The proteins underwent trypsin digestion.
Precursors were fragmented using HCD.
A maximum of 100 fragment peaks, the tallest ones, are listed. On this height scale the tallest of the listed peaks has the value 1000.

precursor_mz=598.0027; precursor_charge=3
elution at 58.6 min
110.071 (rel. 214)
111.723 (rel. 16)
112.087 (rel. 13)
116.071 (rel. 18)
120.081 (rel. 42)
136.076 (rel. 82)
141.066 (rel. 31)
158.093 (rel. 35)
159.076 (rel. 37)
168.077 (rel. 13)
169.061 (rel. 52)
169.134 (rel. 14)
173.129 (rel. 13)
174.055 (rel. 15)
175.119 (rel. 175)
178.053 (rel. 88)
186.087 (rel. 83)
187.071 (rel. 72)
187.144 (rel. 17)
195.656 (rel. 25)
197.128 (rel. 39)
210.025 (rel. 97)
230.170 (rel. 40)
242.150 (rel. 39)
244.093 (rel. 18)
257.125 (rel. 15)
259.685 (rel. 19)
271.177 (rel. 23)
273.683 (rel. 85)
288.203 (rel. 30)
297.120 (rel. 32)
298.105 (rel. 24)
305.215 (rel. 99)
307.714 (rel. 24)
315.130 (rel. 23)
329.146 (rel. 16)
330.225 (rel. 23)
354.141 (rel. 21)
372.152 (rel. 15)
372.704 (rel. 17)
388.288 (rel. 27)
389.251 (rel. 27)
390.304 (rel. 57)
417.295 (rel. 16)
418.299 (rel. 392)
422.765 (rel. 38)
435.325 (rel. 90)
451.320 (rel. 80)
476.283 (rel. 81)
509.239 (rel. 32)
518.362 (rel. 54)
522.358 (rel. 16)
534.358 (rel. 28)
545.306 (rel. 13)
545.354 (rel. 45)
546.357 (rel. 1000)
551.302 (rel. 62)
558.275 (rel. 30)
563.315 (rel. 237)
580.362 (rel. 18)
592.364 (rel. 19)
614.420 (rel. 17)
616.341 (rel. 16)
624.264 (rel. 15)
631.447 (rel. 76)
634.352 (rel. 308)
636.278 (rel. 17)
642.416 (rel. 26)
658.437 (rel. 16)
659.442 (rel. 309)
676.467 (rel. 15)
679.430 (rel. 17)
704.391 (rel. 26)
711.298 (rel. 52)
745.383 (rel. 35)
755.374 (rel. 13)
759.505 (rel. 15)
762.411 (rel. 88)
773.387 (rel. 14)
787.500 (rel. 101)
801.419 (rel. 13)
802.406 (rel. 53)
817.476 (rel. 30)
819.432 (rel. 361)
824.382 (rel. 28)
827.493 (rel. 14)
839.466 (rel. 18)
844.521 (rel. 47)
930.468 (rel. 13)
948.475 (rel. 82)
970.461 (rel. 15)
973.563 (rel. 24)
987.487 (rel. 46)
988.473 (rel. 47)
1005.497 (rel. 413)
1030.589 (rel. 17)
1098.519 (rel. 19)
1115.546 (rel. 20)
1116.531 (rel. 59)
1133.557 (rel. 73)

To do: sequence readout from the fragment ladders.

Neutral precursor mass: 1790.986 Da, from m/z 598.0027 at charge 3+.

From a start of water plus a proton (19.018), the y ions read from the C-terminal end:
y1 175.119: +156.101 = R
y2 288.203: +113.084 = L/I
y3 389.251: +101.048 = T
y4 476.283: +87.032 = S
y5 563.315: +87.032 = S
y6 634.352: +71.037 = A
y7 762.411: +128.059 = Q
y8 819.432: +57.021 = G
y9 948.475: +129.043 = E
y10 1005.497: +57.022 = G
y11 1133.557: +128.060 = Q
The whole peptide (MH+) lies 658.44 above the last y ion, matching a gap, not read here

Reading from the N-terminal end, the b series starts at a proton (1.007):
b1 418.299: +417.292 = L/I with the terminal +304.21
b2 546.357: +128.058 = Q
b3 659.442: +113.085 = L/I
b4 787.500: +128.058 = Q
b5 844.521: +57.021 = G
b6 973.563: +129.042 = E
b7 1030.589: +57.026 = G

Matched peptide: (tmtpro)-LQIQGEGQASSTIR. Calculated mass: 1790.981 Da. Note that the steps do not separate L from I.

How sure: 0.99
Annotation: y1 175.119, y2 288.203, y3 389.251, y4 476.283, y5 563.315, y6 634.352, y7 762.411, y8 819.432, y9 948.475, y10 1005.497, y11 1133.557, b1 418.299, b2 546.357, b3 659.442, b4 787.500, b5 844.521, b6 973.563, b7 1030.589, y1-NH3 158.093, y2-NH3 271.177, y5-H2O 545.306, y6-H2O 616.341, y7-NH3 745.383, y7-H2O^2 372.704, y8-H2O 801.419, y8-NH3 802.406, y9-H2O 930.468, y10-H2O 987.487, y10-NH3 988.473, y11-H2O 1115.546, y11-NH3 1116.531, y11-H2O^2 558.275, b3-NH3 642.416, b5-NH3 827.493, a1 390.304, a2 518.362, a3 631.447, a4 759.505, AS-H2O internal 141.066, AS internal 159.076, GE-H2O internal 169.061, QG internal 186.087, GE internal 187.071, QI internal 242.150, GEG internal 244.093, GQA internal 257.125, QGE-H2O internal 297.120, QGE internal 315.130, QGEG internal 372.152, imm(R-NH3) 112.087, whole tag 305.215